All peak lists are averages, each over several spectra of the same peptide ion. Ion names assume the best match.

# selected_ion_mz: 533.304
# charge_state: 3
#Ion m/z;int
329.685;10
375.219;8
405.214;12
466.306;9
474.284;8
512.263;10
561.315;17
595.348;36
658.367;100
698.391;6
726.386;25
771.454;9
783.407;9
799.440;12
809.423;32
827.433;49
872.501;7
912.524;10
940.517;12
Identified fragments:
- 375.219: y3
- 474.284: y4
- 561.315: y5
- 658.367: y6
- 329.685: y6++
- 771.454: y7
- 872.501: y8
- 466.306: b4
- 595.348: b5
- 726.386: b6
- 827.433: b7
- 940.517: b8
- 809.423: b7-H2O
- 405.214: b7-H2O++
- 698.391: a6
- 912.524: a8
- 799.440: precursor++
- 512.263: internal PSVLD
Rank 1: RPVIEMTIPSVLDK (99%)
Molecular formula: C71H124N18O21S; Calculated mass: 1596.8909 Da; Matched intensity: 98%; Bond coverage: 8 of 13

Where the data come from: The sample material stems from Zea mays. Fragmentation | CID.